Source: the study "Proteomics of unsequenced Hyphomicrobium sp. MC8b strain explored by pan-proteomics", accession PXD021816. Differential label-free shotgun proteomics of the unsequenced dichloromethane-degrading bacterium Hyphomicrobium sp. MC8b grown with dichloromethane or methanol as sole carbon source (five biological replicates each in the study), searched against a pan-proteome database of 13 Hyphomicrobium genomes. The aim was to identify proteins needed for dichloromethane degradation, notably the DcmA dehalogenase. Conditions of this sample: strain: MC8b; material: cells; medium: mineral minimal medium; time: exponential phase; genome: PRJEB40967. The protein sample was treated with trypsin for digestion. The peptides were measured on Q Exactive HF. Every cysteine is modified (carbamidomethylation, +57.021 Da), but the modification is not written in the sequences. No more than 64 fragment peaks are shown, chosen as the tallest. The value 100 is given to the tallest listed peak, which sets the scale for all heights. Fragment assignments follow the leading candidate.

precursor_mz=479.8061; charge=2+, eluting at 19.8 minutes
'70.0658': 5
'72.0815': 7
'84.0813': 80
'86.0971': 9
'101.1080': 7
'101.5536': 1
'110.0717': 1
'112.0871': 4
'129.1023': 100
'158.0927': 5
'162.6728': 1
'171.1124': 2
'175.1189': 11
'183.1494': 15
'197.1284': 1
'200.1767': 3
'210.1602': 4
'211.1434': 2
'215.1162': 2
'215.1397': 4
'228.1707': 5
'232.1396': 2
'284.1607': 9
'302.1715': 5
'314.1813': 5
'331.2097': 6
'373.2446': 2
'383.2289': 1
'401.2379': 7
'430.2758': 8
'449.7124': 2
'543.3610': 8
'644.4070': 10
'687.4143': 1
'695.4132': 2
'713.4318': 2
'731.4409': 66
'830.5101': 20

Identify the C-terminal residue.
Arginine, symbol R.

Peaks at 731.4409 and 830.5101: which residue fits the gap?
The two peaks differ by 99.0692; this matches valine (V), residue mass 99.0684.

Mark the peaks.
175.1189: y1+ +R
232.1396: y2+ +G
331.2097: y3+ +V
430.2758: y4+ +V
543.3610: y5+ +L
644.4070: y6+ +T
731.4409: y7+ +S
830.5101: y8+ +V
228.1707: b2+ +KV
158.0927: y1-NH3+
215.1162: y2-NH3+
314.1813: y3-NH3+
713.4318: y7-H2O+
210.1602: b2-H2O+
211.1434: b2-NH3+
101.1080: a1+
200.1767: a2+
197.1284: int. TL-H2O
215.1397: int. TL
284.1607: int. STL-H2O
302.1715: int. STL
401.2379: int. VSTL
72.0815: immonium V
84.0813: immonium K-NH3
86.0971: immonium L/I
112.0871: immonium R-NH3

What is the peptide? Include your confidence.
- KVSTLVVGR, probability 0.99

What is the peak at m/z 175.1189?
m/z 175.1189 is labelled y1+, which refers to the last residue (R), charge 1+.

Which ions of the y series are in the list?
y1, y2, y3, y4, y5, y6, y7 and y8.

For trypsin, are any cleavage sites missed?
The sequence shows 1: after K1.

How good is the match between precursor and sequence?
Taking 479.8058 as the calculated m/z, the error equals +0.6 ppm.